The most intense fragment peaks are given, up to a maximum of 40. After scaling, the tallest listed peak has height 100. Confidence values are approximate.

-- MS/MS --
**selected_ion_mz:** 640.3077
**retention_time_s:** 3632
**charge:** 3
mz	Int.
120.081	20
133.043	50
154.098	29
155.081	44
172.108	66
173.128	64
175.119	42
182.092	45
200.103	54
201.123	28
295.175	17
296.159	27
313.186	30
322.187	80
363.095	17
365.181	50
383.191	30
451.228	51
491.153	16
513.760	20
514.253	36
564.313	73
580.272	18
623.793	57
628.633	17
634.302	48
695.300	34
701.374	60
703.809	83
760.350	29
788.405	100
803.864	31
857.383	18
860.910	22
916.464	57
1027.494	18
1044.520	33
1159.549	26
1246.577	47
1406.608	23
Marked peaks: 175.119 = y(1) +R | 322.187 = y(2) +F | 451.228 = y(3) +E | 564.313 = y(4) +L | 701.374 = y(5) +H | 788.405 = y(6) +S | 916.464 = y(7) +Q | 1044.520 = y(8) +Q | 1159.549 = y(9) +D | 580.272 = y(9)++ | 1246.577 = y(10) +S | 623.793 = y(10)++ | 1406.608 = y(11) +C(cam) | 703.809 = y(11)++ | 760.350 = y(12)++ +L | 803.864 = y(13)++ +S | 200.103 = b(2) +QA | 313.186 = b(3) +L | 1027.494 = y(8)-NH3 | 513.760 = y(8)-H2O++ | 514.253 = y(8)-NH3++ | 695.300 = y(11)-NH3++ | 182.092 = b(2)-H2O | 295.175 = b(3)-H2O | 296.159 = b(3)-NH3 | 383.191 = b(4)-NH3 | 857.383 = b(8)-H2O | 172.108 = a(2) | 634.302 = prec-H2O+++ | 173.128 = LS-CO internal | 201.123 = LS internal | 363.095 = C(cam)SD internal | 491.153 = C(cam)SDQ internal | 120.081 = imm F | 133.043 = imm C(cam)
Possible sequences:
* QALSLC(cam)SDQQSHLEFR	very high, 99%
Formula: C80H127N25O28S | Mass error: +0.5 ppm | Protein match: Vitamin K-dependent protein S (PROS1, P07225) | Protein positions: 563-578 | Measured neutral mass: 1917.901 Da | Specificity: one end was not made by the enzyme

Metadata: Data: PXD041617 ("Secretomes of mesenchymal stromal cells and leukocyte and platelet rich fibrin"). The sample comes from Homo sapiens. Conditions of this sample: material: L-PRF conditioned medium; extract: conditioned medium, 3 kDa ultrafiltration. Protease used: trypsin. MS/MS on LTQ Orbitrap Elite, fragmentation by HCD.